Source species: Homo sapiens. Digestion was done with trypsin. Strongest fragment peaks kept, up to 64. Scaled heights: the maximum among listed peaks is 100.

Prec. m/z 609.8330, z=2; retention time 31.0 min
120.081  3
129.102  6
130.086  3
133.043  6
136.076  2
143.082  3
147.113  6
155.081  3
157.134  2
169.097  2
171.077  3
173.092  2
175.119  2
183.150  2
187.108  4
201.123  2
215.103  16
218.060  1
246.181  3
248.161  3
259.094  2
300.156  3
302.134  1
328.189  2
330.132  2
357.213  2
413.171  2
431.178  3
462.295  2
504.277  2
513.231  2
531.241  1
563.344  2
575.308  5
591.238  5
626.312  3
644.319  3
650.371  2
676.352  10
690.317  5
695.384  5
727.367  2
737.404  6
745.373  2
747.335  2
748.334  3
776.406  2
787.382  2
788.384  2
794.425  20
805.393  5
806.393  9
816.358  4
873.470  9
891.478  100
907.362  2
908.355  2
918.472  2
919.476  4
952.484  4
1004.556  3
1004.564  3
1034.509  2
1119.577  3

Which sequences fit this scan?
1. VDLPGSSTTLTK 0.99

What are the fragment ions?
y1+ = 147.113, y2+ = 248.161, y4+ = 462.295, y5+ = 563.344, y6+ = 650.371, y7+ = 737.404, y8+ = 794.425, y9+ = 891.478, y10+ = 1004.564, b2+ = 215.103, b3+ = 328.189, y1-H2O+ = 129.102, y1-NH3+ = 130.086, y9-H2O+ = 873.470, a2+ = 187.108, internal PG = 155.081, internal PGSSTT = 531.241
Likely interfering peptide: KMEDSVGC[+57.0215]LETAEEVK/3 at m/z 608.95, with y2+ = 246.181, y6+ = 676.352, b6+ = 690.317, b7+ = 747.335, y7+ = 805.393, b8+ = 907.362, y8+ = 918.472